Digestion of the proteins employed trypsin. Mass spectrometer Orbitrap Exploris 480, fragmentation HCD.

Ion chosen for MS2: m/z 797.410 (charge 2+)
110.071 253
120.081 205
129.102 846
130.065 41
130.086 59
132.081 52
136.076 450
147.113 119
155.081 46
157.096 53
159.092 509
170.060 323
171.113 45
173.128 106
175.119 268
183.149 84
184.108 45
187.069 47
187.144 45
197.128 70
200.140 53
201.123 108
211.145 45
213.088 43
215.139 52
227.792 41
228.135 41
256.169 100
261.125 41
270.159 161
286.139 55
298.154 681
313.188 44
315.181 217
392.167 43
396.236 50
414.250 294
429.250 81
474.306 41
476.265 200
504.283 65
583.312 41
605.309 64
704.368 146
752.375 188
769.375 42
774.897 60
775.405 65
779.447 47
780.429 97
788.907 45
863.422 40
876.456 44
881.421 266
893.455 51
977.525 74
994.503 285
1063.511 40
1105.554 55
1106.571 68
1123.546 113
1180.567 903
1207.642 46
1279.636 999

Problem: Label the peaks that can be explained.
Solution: {"y1 +R": 175.12, "y4 +GLM": 476.27, "y5 +E": 605.31, "y6 +F": 752.38, "y7 +E": 881.42, "y8 +I": 994.50, "y9 +E": 1123.55, "y10 +G": 1180.57, "y11 +V": 1279.64, "y12^2 +K": 704.37, "b2 +WK": 315.18, "b3 +V": 414.25, "b2-NH3": 298.15, "b3-H2O": 396.24, "internal VG-CO": 129.10, "internal VG": 157.10, "internal GL": 171.11, "internal GE": 187.07, "internal VGE": 286.14, "Imm-F": 120.08, "Imm-W": 159.09}

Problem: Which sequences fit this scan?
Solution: WKVGEIEFEGLMR
Assignment confidence: secure

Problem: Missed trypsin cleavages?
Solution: 1 missed: after K2.

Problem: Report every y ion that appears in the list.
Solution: y1, y4, y5, y6, y7, y8, y9, y10, y11 and y12.

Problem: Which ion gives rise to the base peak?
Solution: At m/z 1279.636: y11, corresponding to the last 11 residues (VGEIEFEGLMR), charge 1+.